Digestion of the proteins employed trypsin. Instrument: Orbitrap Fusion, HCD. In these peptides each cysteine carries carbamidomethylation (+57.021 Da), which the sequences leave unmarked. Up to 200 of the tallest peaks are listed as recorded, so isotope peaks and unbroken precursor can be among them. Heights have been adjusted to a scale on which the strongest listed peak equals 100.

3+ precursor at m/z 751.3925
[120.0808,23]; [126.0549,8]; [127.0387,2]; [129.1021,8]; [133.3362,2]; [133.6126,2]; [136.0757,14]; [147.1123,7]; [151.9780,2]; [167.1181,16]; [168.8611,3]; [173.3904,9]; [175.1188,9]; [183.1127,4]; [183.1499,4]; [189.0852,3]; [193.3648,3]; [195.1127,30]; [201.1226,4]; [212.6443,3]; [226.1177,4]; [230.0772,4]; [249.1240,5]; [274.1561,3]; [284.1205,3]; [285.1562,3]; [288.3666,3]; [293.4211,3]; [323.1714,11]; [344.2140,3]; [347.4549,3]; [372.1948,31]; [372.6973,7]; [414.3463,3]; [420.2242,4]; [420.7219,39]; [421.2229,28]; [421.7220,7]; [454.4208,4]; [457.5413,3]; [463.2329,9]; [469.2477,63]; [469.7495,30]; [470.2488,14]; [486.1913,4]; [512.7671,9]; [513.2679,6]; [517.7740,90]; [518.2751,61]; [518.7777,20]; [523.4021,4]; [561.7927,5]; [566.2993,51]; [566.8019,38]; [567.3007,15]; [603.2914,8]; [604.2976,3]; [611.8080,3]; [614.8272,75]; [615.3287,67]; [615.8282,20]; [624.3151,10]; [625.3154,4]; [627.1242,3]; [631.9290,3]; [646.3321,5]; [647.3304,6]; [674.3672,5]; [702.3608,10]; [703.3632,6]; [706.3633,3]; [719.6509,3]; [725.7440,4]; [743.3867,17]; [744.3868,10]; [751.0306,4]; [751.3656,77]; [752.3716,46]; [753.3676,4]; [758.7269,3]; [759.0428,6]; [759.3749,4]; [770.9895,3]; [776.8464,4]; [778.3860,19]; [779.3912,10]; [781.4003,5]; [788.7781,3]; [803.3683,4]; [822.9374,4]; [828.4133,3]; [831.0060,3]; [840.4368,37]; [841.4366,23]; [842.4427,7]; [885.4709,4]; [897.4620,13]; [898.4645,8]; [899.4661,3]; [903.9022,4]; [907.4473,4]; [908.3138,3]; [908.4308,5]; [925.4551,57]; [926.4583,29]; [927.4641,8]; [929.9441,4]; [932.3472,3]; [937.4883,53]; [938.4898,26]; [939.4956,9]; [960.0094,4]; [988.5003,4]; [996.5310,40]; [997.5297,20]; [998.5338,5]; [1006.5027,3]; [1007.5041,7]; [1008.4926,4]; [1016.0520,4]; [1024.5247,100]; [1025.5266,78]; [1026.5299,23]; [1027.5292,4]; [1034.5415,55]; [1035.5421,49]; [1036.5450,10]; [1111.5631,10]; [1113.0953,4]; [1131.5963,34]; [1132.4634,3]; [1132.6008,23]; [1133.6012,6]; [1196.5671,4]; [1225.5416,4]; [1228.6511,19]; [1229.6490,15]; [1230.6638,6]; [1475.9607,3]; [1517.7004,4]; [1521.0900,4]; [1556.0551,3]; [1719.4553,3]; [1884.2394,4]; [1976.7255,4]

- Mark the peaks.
  y1 +R (175.1188) | y6 (646.3321) | y7 +P (743.3867) | y7^2+ (372.1948) | y8 +P (840.4368) | y8^2+ (420.7219) | y9 +P (937.4883) | y9^2+ (469.2477) | y10 +P (1034.5415) | y10^2+ (517.7740) | y11 +P (1131.5963) | y11^2+ (566.2993) | y12 +P (1228.6511) | y12^2+ (614.8272) | b2 +PP (195.1127) | b3 +Q (323.1714) | b4 +P (420.2242) | b6 +FG (624.3151) | b8 +PG (778.3860) | b9 +F (925.4551) | b10 +V (1024.5247) | b9-H2O (907.4473) | b9-NH3 (908.4308) | b10-NH3 (1007.5041) | a2 (167.1181) | a9 (897.4620) | a10 (996.5310) | internal PQ (226.1177) | internal PFGPGF (603.2914) | Imm-F (120.0808) | Imm-Y (136.0757) | y7^2+ isotope (372.6973) | y8^2+ isotope (421.2229) | y8^2+ 2nd isotope (421.7220) | y9^2+ isotope (469.7495) | y9^2+ 2nd isotope (470.2488) | y10^2+ isotope (518.2751) | y10^2+ 2nd isotope (518.7777) | y11^2+ isotope (566.8019) | y11^2+ 2nd isotope (567.3007) | internal PFGPGF isotope (604.2976) | y12^2+ isotope (615.3287) | y12^2+ 2nd isotope (615.8282) | b6 isotope (625.3154) | y7 isotope (744.3868) | b8 isotope (779.3912) | y8 isotope (841.4366) | y8 2nd isotope (842.4427) | a9 isotope (898.4645) | a9 2nd isotope (899.4661) | b9 isotope (926.4583) | b9 2nd isotope (927.4641) | y9 isotope (938.4898) | y9 2nd isotope (939.4956) | a10 isotope (997.5297) | a10 2nd isotope (998.5338) | b10 isotope (1025.5266) | b10 2nd isotope (1026.5299) | b10 3rd isotope (1027.5292) | y10 isotope (1035.5421) | y10 2nd isotope (1036.5450) | y11 isotope (1132.6008) | y11 2nd isotope (1133.6012) | y12 isotope (1229.6490)

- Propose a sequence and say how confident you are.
  PPQPFGPGFVPPPPPPPYGPGR (prob. 0.99)

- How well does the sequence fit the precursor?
  The calculated m/z comes out at 751.3932, for an error of -1.0 ppm.

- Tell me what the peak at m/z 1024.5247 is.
  The ion b10 gives the peak at m/z 1024.5247; it corresponds to the first 10 residues (PPQPFGPGFV), charge 1+.

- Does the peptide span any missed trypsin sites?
  None were missed.

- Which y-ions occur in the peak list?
  y1, y6, y7, y8, y9, y10, y11 and y12.